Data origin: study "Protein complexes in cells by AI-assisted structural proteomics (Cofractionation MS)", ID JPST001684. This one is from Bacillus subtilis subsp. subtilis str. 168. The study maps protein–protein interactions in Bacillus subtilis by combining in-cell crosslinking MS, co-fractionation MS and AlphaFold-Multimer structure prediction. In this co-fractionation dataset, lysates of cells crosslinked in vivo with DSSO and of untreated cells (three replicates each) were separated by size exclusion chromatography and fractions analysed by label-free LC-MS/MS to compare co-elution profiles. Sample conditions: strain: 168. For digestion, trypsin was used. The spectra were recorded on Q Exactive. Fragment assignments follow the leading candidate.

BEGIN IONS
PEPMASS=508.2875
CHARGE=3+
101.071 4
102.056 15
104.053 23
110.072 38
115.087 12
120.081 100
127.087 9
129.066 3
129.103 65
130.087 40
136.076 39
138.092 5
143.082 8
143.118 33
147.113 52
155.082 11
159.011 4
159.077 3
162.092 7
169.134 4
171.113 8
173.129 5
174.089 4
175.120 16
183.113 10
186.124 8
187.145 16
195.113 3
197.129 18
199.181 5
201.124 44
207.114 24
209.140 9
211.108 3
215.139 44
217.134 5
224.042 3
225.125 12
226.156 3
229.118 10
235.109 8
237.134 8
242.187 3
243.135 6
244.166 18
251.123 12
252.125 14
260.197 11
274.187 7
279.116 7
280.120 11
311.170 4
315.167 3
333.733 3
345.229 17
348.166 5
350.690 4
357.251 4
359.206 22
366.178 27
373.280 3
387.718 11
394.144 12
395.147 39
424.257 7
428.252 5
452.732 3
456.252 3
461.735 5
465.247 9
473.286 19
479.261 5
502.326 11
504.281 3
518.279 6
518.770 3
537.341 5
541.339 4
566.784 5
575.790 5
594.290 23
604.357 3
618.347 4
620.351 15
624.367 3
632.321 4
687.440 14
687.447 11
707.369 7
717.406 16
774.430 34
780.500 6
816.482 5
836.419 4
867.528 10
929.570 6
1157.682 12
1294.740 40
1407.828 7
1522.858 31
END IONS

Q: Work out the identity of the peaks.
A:
147.113  y(1) +K
260.197  y(2) +L
373.280  y(3) +I
187.145  y(3)++
502.326  y(4) +E
687.440  y(6) +GK
816.482  y(7) +E
929.570  y(8) +I
1157.682  y(10) +VE
1294.740  y(11) +H
1407.828  y(12) +L
229.118  b(2) +DL
366.178  b(3) +H
465.247  b(4) +V
594.290  b(5) +E
707.369  b(6) +I
836.419  b(7) +E
575.790  b(10)++ +GKE
129.103  y(1)-H2O
130.087  y(1)-NH3
242.187  y(2)-H2O
211.108  b(2)-H2O
348.166  b(3)-H2O
566.784  b(10)-H2O++
201.124  a(2)
1522.858  parent
315.167  internal EGK
428.252  internal IEGK
479.261  internal LHVE
102.056  imm(E)
110.072  imm(H)

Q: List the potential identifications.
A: DLHVEIEGKEILK
Confidence in the match: 99%